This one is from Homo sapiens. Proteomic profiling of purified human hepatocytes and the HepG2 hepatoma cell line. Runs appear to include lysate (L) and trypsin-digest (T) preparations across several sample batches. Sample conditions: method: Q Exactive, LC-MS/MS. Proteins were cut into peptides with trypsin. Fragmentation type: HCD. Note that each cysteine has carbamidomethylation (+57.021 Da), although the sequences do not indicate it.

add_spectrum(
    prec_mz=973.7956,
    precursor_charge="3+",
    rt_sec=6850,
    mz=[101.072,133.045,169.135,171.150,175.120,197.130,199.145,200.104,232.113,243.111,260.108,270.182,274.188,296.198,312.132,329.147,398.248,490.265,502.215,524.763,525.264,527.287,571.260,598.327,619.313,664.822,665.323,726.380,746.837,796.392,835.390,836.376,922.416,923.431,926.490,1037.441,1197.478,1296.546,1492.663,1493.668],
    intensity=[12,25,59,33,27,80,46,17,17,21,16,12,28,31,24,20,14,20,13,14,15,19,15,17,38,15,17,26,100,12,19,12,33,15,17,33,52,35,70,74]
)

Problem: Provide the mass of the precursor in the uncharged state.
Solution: 2918.365 Da, i.e. (m/z − 1.00728) × 3.

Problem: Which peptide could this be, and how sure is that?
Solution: VVAQEAQSLGGQCVPVVCDSSQ[Deamidated]ESEVR [99%]

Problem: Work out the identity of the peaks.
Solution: 101.072 = immonium Q | 133.045 = immonium C(cam) | 169.135 = internal VP-CO | 171.150 = a2 | 175.120 = y1 | 197.130 = internal VP | 199.145 = b2 | 200.104 = internal AQ | 232.113 = internal CV-CO | 243.111 = internal GGQ | 260.108 = internal CV | 270.182 = b3 | 274.188 = y2 | 296.198 = internal VPV | 329.147 = internal AQE | 398.248 = b4 | 490.265 = y4 | 527.287 = b5 | 571.260 = internal PVVCD | 598.327 = b6 | 619.313 = y5 | 726.380 = b7 | 746.837 = y13^2+ | 796.392 = b8-NH3 | 835.390 = y7 | 922.416 = y8 | 926.490 = b9 | 1037.441 = y9 | 1197.478 = y10 | 1296.546 = y11 | 1492.663 = y13 | 1493.668 = y13 M+1

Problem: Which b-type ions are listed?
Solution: b2, b3, b4, b5, b6, b7 and b9.